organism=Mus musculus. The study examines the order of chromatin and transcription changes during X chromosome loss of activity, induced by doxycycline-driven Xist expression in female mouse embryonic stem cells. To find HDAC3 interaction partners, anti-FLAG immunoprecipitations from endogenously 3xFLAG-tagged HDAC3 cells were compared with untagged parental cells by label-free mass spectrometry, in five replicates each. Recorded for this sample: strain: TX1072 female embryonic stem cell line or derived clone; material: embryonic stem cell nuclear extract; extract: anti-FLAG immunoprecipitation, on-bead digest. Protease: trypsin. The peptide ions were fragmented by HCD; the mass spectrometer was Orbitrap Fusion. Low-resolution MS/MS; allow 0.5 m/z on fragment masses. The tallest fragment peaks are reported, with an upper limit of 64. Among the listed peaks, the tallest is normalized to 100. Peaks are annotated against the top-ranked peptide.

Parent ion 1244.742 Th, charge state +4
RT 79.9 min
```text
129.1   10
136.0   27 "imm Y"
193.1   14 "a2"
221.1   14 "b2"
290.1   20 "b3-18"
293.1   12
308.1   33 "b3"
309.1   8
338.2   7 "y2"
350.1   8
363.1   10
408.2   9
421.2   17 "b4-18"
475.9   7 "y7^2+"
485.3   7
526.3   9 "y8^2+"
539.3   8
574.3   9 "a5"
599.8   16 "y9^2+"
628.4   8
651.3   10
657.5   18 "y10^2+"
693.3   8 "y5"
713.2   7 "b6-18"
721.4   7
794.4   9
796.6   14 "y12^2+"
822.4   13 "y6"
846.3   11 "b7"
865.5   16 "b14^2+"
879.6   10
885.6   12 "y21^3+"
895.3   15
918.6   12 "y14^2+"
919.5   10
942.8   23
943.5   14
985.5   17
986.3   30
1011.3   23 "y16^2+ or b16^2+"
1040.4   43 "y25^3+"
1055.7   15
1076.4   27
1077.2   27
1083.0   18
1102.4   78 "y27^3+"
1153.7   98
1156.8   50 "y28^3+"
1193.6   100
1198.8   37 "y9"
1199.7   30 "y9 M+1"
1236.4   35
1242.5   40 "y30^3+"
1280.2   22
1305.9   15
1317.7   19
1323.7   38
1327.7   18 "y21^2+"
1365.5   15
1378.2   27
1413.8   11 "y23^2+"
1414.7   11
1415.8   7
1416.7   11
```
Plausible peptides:
1) GYSMYEDYENEQYGEYEGDEEEDMGKEDYDDFTKELNQYR	99%
Calculated mass: 4974.9345 Da
Explained intensity: 46%
Backbone bonds with an ion: 19 of 39
Order taken from the database: G1-Y2, M4-D7, Y8-N10, E11-Q12, Y16-E17, G18-D19, E20-K26, E27-D28, Y29-D30, L36-Q38, Y39-R40